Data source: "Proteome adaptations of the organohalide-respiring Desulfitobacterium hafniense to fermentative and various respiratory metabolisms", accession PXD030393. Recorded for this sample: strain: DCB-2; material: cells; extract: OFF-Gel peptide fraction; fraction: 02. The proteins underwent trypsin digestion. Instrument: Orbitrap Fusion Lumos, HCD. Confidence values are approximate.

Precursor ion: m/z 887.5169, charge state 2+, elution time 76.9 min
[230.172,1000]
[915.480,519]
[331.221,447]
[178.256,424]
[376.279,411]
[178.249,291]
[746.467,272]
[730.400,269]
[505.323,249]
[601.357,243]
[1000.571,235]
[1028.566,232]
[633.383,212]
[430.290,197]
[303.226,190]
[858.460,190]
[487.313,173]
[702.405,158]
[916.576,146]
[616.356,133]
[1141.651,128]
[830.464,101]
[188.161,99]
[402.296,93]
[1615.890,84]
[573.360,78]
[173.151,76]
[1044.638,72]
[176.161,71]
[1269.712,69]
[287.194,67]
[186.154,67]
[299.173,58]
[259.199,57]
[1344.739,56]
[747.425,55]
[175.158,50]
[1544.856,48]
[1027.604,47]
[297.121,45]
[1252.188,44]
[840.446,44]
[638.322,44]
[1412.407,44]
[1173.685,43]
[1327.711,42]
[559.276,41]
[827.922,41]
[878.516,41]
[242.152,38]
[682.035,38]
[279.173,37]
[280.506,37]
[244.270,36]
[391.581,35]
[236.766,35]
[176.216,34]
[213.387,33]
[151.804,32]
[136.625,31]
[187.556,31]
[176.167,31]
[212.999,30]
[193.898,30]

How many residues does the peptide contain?
Residues: 12.

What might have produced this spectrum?
[TMT6plex]-TVGNEQGILQEK[TMT6plex]
Estimated probability: 99%

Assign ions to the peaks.
  230.17 tag ion
  242.15 internal-LQ
  299.17 internal-QGI
  303.23 a1
  331.22 b1
  376.28 y1
  402.30 a2
  430.29 b2
  487.31 b3
  505.32 y2
  573.36 a4
  601.36 b4
  616.36 y3-NH3
  633.38 y3
  702.41 a5
  730.40 b5
  746.47 y4
  830.46 a6
  840.45 b6-H2O
  858.46 b6
  878.52 parent-H2O++
  915.48 b7
  916.58 y6
  1000.57 a8
  1027.60 y7-NH3
  1028.57 b8
  1044.64 y7
  1141.65 b9
  1173.69 y8
  1269.71 b10
  1327.71 y10-NH3
  1344.74 y10

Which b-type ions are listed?
b1, b2, b3, b4, b5, b6, b7, b8, b9 and b10.